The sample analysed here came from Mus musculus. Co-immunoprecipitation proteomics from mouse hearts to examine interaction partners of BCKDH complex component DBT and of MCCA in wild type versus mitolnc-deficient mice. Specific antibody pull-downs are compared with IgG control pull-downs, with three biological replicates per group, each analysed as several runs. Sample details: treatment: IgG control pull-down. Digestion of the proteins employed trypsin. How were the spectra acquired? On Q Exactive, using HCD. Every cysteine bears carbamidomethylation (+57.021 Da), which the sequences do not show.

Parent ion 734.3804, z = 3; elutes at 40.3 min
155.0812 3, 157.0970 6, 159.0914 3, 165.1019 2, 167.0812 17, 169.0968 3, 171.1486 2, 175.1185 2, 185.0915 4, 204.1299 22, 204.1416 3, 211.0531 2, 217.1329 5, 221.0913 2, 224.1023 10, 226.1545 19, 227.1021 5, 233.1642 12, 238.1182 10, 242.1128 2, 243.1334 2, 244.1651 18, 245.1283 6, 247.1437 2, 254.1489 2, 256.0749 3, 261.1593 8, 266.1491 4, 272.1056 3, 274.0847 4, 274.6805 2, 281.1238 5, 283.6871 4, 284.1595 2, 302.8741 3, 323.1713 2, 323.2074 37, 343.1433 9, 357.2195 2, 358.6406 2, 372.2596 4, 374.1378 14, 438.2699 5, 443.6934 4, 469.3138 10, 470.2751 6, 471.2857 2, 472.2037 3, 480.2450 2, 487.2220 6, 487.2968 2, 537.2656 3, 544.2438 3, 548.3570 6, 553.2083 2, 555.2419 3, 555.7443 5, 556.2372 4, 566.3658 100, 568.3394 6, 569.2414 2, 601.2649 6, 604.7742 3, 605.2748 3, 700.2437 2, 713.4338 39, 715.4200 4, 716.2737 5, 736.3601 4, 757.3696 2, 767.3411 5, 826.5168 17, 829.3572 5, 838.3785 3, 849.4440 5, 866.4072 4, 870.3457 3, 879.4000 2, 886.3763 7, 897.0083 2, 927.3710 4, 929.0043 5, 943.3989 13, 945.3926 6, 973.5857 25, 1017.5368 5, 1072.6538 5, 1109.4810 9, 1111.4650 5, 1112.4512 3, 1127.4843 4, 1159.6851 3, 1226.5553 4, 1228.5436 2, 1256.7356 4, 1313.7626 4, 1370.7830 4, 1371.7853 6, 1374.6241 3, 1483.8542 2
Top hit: CPAPEFEGGPSVFLFPPKPK (probable)
Elemental formula: C105H153N23O27S | Monoisotopic mass: 2200.1027 Da | Precursor mass error: +7.6 ppm | Order taken from the database: C1-E7, P19-K20
Fragment ions: 566.3658 (y5), 713.4338 (y6), 323.2074 (internal PPK), 973.5857 (y8), 226.1545 (y2-H2O), 244.1651 (y2), 826.5168 (y7), 224.1023 (internal GPS-H2O), 469.3138 (y4), 1371.7853 (y13+i), 470.2751 (internal FPPK), 1072.6538 (y9), 266.1491 (internal PAP), 283.6871 (y5²⁺), 1370.7830 (y13), 1256.7356 (y11), 372.2596 (y3), 927.3710 (b9-H2O), 1313.7626 (y12), 870.3457 (b8-H2O), 1159.6851 (y10), 357.2195 (y6²⁺), 242.1128 (internal GPS), 487.2968 (y8²⁺), 284.1595 (internal PSV)